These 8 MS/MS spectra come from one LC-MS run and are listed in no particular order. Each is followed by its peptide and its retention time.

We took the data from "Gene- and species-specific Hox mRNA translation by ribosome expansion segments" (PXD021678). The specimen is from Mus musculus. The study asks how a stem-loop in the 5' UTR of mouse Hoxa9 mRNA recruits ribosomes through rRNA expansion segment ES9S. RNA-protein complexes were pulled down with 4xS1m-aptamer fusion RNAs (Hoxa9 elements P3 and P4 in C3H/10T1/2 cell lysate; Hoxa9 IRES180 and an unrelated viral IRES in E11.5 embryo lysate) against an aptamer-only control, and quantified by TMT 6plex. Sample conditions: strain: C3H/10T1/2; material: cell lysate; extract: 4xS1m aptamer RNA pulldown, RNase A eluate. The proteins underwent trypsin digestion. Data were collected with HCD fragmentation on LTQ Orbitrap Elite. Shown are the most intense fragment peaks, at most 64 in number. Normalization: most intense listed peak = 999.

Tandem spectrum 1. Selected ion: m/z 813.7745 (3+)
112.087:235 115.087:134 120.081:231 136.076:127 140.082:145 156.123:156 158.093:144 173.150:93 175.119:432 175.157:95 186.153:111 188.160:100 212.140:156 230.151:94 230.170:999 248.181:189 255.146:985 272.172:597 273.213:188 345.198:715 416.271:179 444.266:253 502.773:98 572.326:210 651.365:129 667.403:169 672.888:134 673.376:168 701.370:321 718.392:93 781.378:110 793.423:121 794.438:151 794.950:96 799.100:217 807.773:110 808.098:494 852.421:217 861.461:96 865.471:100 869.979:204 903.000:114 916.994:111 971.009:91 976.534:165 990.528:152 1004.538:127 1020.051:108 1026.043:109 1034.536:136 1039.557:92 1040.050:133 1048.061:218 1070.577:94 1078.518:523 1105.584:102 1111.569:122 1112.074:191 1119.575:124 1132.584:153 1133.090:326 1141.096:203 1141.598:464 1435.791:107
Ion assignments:
ion	m/z
y1+	175.119
y2+	272.172
y7+	781.378
y8+	852.421
y10+	1078.518
y11++	718.392
y13++	869.979
y16++	1048.061
b1+	345.198
b2+	444.266
b3+	572.326
b4+	701.370
b6+	1004.538
b6++	502.773
b12++	916.994
b13++	990.528
y1-NH3+	158.093
y2-NH3+	255.146
y13-NH3++	861.461
y16-NH3++	1039.557
b7-NH3++	672.888
a2+	416.271
a4+	673.376
precursor-H2O+++	807.773
precursor-NH3+++	808.098
imm(R-NH3)	112.087
imm(F)	120.081
whole tag	230.170
y16-NH3++ M+1	1040.050
Assignment: [TMT6plex]-DVQEFRK[TMT6plex]PEASSFSTPR 0.99
tR = 136.3 min

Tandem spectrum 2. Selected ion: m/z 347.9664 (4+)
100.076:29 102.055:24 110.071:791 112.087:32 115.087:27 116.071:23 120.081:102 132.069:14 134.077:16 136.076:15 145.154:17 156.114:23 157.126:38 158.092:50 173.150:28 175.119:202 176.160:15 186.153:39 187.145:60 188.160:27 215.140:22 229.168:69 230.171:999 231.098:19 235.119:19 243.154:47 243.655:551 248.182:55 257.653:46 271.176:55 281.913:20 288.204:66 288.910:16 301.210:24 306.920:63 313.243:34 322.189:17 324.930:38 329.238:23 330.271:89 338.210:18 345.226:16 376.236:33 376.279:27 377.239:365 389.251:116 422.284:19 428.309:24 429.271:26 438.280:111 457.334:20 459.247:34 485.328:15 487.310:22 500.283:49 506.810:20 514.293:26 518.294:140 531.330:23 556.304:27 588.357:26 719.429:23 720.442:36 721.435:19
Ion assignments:
ion	m/z
y1+	175.119
y2+	288.204
y3+	389.251
y4+	518.294
y5++	438.280
y6++	506.810
y6+++	338.210
b1+	377.239
b2+	514.293
b2++	257.653
y1-NH3+	158.092
y2-NH3+	271.176
y4-H2O+	500.283
y5-H2O++	429.271
int(TL-CO)	187.145
int(TL)	215.140
int(ET)	231.098
int(K[TMT6plex]E)	487.310
int(K[TMT6plex]ET)	588.357
imm(E)	102.055
imm(H)	110.071
imm(R-NH3)	112.087
imm(F)	120.081
whole tag	230.171
Assignment: [TMT6plex]-FHK[TMT6plex]ETLR 0.99
tR = 120.2 min

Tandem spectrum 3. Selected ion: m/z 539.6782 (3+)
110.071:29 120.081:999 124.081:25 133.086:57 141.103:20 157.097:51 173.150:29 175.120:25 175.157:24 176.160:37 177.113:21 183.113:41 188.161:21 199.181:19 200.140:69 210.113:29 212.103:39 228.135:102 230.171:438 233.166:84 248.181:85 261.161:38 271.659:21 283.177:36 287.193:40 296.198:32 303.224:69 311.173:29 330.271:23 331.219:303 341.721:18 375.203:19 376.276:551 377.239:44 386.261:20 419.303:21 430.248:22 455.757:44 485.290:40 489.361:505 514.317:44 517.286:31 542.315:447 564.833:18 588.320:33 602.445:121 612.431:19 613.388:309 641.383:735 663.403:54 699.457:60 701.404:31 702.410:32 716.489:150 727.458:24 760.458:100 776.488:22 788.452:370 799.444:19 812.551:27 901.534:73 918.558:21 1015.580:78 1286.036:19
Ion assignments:
ion	m/z
y1+	376.276
y2+	489.361
y3+	602.445
y4+	716.489
b1+	331.219
b3+	485.290
b4+	542.315
b5+	641.383
b6+	788.452
b7+	901.534
b8+	1015.580
y4-NH3+	699.457
y5-NH3+	812.551
a1+	303.224
a4+	514.317
a5+	613.388
a6+	760.458
int(GV)	157.097
int(LN-CO)	200.140
int(PGG)	212.103
int(LN)	228.135
int(FL-CO)	233.166
int(FL)	261.161
int(PGGV)	311.173
int(FLN)	375.203
imm(F)	120.081
whole tag	230.171
Assignment: [TMT6plex]-TPGGVFLNLLK[TMT6plex] 0.99
tR = 193.6 min

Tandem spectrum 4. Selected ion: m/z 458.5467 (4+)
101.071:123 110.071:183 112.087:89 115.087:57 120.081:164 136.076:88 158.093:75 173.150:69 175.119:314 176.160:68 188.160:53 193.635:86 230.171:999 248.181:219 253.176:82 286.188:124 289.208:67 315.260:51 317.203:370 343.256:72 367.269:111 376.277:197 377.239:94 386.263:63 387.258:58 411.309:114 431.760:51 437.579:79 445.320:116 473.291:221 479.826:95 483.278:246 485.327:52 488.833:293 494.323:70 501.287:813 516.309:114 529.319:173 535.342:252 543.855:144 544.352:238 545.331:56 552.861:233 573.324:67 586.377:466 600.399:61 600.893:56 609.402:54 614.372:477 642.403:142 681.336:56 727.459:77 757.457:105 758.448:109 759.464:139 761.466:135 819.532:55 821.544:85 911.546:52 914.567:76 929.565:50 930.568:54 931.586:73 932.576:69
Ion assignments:
ion	m/z
y1+	376.277
y2++	367.269
y4++	445.320
y5++	488.833
y6++	552.861
y7++	609.402
b1+	317.203
b3+	501.287
b4+	614.372
b5+	727.459
y5-H2O++	479.826
y6-H2O++	543.855
y6-NH3++	544.352
y7-H2O++	600.399
y7-NH3++	600.893
b3-H2O+	483.278
a1+	289.208
a2+	386.263
a3+	473.291
a4+	586.377
imm(Q)	101.071
whole tag	230.171
Assignment: [TMT6plex]-SPSLLQSGVK[TMT6plex]K[TMT6plex] 0.99
tR = 139.8 min

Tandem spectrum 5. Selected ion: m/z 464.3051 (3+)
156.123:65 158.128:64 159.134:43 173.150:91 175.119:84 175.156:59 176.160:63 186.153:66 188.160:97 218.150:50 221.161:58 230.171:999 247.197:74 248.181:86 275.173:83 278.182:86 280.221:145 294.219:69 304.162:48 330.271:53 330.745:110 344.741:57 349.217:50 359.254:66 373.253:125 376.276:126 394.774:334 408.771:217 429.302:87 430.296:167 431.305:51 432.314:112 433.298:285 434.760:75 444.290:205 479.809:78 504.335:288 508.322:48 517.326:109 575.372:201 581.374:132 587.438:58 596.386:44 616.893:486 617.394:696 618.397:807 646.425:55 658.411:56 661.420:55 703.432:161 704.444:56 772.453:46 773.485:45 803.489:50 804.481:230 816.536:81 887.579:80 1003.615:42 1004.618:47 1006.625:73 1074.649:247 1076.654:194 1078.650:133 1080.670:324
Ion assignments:
ion	m/z
y1+	376.276
y2+	433.298
y3+	504.335
y4+	575.372
y6+	703.432
y7+	804.481
b1++	294.219
b2++	344.741
b3++	373.253
b4+	816.536
b4++	408.771
b5+	887.579
b5++	444.290
b6++	479.809
b7++	508.322
whole tag	230.171
Assignment: [TMT6plex]-K[TMT6plex]TGAAAGK[TMT6plex] 0.99
tR = 111.4 min

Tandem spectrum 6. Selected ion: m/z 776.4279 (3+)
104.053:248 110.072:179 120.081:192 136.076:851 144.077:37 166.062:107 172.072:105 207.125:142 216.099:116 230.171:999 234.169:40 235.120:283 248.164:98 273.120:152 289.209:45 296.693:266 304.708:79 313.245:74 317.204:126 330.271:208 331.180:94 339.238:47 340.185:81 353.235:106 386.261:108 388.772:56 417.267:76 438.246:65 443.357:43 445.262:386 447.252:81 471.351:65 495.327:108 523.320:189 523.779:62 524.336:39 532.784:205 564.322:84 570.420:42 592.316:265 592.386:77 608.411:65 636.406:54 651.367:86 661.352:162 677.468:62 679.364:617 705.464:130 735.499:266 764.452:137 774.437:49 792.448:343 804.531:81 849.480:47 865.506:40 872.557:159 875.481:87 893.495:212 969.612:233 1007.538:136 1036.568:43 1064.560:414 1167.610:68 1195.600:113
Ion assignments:
ion	m/z
y4+	735.499
y5+	872.557
y6+	969.612
b1+	317.204
b2+	445.262
b4+	679.364
b5+	792.448
b6+	893.495
b7+	1007.538
b8+	1064.560
b9+	1195.600
b4-H2O+	661.352
b5-H2O+	774.437
b6-H2O+	875.481
a1+	289.209
a2+	417.267
a4+	651.367
a5+	764.452
a6+	865.506
a8+	1036.568
a9+	1167.610
int(NG-CO)	144.077
int(NG)	172.072
int(PH-CO)	207.125
int(TN)	216.099
int(PH)	235.120
int(TNG)	273.120
int(K[TMT6plex]L-CO)	443.357
int(K[TMT6plex]L)	471.351
int(HK[TMT6plex])	495.327
int(K[TMT6plex]LV)	570.420
int(HK[TMT6plex]L)	608.411
int(PHK[TMT6plex]L)	705.464
int(PHK[TMT6plex]LV)	804.531
imm(M)	104.053
imm(H)	110.072
imm(F)	120.081
imm(Y)	136.076
whole tag	230.171
Assignment: [TMT6plex]-SQFSLTNGMYPHK[TMT6plex]LVF 0.99
tR = 180.8 min

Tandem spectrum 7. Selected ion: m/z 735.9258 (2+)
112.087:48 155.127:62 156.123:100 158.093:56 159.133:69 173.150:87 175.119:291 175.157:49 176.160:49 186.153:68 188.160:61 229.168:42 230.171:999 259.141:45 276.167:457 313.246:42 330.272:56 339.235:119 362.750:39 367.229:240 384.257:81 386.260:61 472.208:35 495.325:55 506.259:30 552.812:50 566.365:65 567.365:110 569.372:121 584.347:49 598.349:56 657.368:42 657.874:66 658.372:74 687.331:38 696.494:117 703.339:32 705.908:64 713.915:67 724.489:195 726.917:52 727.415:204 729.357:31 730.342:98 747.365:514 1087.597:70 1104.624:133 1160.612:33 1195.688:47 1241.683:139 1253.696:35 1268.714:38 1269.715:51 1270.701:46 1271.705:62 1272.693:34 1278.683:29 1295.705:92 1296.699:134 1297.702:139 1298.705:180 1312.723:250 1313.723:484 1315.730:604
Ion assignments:
ion	m/z
y1+	175.119
y2+	276.167
y4+	506.259
y7+	747.365
y8+	1104.624
y8++	552.812
b1+	367.229
b2+	724.489
b7+	1195.688
b7++	598.349
y1-NH3+	158.093
y2-NH3+	259.141
y7-H2O+	729.357
y7-NH3+	730.342
y8-NH3+	1087.597
a1+	339.235
a2+	696.494
precursor-H2O++	726.917
precursor-NH3++	727.415
int(PGSTE)	472.208
imm(R-NH3)	112.087
whole tag	230.171
Assignment: [TMT6plex]-HK[TMT6plex]PGSTETR 0.99
tR = 103.7 min

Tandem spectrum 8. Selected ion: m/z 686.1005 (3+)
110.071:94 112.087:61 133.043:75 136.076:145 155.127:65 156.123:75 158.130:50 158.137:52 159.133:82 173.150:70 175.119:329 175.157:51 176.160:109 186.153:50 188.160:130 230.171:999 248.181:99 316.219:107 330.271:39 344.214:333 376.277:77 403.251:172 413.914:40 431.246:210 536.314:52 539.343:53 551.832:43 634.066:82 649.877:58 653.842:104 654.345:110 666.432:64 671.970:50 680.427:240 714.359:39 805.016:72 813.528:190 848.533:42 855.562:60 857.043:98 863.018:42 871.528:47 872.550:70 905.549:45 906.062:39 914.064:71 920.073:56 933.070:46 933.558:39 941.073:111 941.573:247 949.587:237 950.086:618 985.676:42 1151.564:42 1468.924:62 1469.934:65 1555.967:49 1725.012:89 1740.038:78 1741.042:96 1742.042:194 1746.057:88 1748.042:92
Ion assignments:
ion	m/z
y1+	175.119
y6+	985.676
y7++	671.970
y10++	813.528
y11++	857.043
b1+	344.214
b2+	431.246
b5+	714.359
b6++	536.314
b8++	649.877
y5-NH3+	855.562
y10-NH3++	805.016
y11-NH3++	848.533
b11-NH3++	933.070
a1+	316.219
a2+	403.251
precursor-NH3+++	680.427
imm(R-NH3)	112.087
whole tag	230.171
Assignment: [TMT6plex]-NSPGEK[TMT6plex]INLLK[TMT6plex]R 0.99
tR = 140.4 min